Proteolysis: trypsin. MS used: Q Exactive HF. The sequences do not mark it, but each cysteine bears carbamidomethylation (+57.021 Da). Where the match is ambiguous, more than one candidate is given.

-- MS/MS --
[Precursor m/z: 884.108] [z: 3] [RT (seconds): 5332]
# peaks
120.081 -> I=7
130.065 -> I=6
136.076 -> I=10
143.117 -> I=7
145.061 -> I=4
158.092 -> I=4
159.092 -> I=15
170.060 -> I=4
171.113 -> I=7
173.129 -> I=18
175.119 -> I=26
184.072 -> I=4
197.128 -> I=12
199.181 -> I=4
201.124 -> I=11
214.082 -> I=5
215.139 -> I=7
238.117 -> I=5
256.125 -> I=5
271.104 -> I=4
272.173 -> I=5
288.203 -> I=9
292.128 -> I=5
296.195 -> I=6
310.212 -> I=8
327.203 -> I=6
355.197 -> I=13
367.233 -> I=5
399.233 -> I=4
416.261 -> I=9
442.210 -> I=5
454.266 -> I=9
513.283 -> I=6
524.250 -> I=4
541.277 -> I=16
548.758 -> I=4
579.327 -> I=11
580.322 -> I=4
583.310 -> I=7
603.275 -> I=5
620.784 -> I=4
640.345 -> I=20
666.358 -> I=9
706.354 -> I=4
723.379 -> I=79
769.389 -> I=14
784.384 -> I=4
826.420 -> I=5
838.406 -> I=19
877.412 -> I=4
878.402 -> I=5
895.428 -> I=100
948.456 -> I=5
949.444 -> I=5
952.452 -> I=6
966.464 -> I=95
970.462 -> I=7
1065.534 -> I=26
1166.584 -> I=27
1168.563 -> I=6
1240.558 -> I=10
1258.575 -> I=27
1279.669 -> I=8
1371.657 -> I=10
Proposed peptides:
* WPSAVVEGGSSGSGLLTVAGDGSYQLR [99%]
Measured neutral mass: 2649.302 Da
Fragment annotation: 175.119: y1, 288.203: y2, 416.261: y3, 579.327: y4, 666.358: y5, 723.379: y6, 838.406: y7, 895.428: y8, 966.464: y9, 1065.534: y10, 1166.584: y11, 1279.669: y12, 442.210: b4, 541.277: b5, 640.345: b6, 769.389: b7, 970.462: b10, 1258.575: b14, 1371.657: b15, 158.092: y1-NH3, 399.233: y3-NH3, 706.354: y6-NH3, 877.412: y8-H2O, 878.402: y8-NH3, 948.456: y9-H2O, 949.444: y9-NH3, 952.452: b10-H2O, 1240.558: b14-H2O, 513.283: a5, 143.117: internal AV-CO, 145.061: internal GS, 171.113: internal AV, 173.129: internal TV-CO, 197.128: internal LT-H2O, 201.124: internal TV, 215.139: internal LT, 292.128: internal YQ, 355.197: internal PSAV, 454.266: internal PSAVV, 583.310: internal PSAVVE, 136.076: Y immonium, 159.092: W immonium